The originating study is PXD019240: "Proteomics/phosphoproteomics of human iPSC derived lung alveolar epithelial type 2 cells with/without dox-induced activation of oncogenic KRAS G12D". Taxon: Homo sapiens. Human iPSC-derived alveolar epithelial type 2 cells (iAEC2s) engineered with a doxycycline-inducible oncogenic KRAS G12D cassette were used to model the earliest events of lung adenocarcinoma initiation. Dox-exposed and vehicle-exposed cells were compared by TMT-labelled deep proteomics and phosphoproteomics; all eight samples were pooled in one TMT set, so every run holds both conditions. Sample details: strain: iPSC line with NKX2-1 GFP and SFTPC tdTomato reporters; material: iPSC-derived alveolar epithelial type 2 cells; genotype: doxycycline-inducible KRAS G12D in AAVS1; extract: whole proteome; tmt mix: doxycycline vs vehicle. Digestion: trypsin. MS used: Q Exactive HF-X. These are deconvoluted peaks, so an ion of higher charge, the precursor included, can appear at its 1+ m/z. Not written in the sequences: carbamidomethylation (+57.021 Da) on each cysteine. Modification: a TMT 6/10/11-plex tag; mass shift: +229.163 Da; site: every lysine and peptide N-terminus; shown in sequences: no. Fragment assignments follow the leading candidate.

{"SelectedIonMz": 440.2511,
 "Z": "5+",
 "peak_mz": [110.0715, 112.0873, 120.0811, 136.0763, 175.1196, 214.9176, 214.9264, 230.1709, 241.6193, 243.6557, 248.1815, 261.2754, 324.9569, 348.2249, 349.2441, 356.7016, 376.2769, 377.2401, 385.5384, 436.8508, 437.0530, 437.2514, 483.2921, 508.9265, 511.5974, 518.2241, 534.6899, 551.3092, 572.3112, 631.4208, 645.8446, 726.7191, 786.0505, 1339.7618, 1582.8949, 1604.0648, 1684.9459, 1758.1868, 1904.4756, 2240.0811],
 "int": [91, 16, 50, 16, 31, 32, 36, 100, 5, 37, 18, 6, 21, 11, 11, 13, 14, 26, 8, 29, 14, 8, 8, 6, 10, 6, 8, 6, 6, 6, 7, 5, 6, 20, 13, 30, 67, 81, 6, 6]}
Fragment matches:
m/z 110.0715: imm(H)
m/z 112.0873: imm(R-NH3)
m/z 120.0811: imm(F)
m/z 136.0763: imm(Y)
m/z 175.1196: y1
m/z 230.1709: cleaved tag
m/z 348.2249: y3²⁺
m/z 349.2441: a1
m/z 377.2401: b1
m/z 436.8508: prec-NH3⁵⁺
m/z 437.0530: prec-NH3⁵⁺ iso1
m/z 437.2514: prec-NH3⁵⁺ iso2
m/z 1339.7618: y9
m/z 1582.8949: y11
What it could be:
- FHTSRPESFAIYKR | high, 90%
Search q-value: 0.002
Precursor neutral mass: 2196.219 Da